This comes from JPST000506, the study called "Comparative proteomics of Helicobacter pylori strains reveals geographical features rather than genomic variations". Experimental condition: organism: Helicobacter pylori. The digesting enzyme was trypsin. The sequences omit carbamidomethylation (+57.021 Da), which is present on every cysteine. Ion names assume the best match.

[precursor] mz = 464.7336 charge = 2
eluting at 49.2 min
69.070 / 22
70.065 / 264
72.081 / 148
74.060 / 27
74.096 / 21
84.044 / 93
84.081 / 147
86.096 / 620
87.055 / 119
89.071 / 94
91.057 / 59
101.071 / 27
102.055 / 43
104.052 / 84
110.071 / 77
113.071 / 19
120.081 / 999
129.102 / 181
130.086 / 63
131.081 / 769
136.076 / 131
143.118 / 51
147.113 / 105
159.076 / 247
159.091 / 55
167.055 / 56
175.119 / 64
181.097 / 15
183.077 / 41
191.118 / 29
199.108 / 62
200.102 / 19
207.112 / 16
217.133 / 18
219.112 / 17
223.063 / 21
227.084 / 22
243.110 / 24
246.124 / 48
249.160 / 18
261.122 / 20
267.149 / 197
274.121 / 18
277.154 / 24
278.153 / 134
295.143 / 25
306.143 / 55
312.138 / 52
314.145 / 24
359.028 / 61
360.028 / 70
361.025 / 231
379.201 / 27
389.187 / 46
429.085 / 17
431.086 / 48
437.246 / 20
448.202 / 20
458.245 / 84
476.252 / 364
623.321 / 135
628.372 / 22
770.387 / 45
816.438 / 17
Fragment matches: P immonium at 70.07 | T immonium at 74.06 | K-NH3 immonium at 84.08 | M immonium at 104.05 | F immonium at 120.08 | y1-H2O at 129.10 | y1-NH3 at 130.09 | a2 at 131.08 | y1 at 147.11 | b2 at 159.08 | int PT-H2O at 181.10 | int AF-CO at 191.12 | int PT at 199.11 | int AF at 219.11 | int FF-CO at 267.15 | y2 at 278.15 | int FF at 295.14 | b3 at 306.14 | y3 at 379.20 | y4-H2O at 458.25 | y4 at 476.25 | y5 at 623.32 | y6 at 770.39
Peptide: SAFFPTMK - high, 99%
Molecular formula: C44H65N9O11S | Theoretical neutral mass: 927.4524 Da | Precursor mass error: +0.2 ppm | Share of listed intensity explained: 61% | Bond coverage: 6 of 7 | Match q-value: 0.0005 | From protein: CvpA family protein (F7218_00235, A0A7K1NYQ1) | Residues whose order the peaks leave open: S1-A2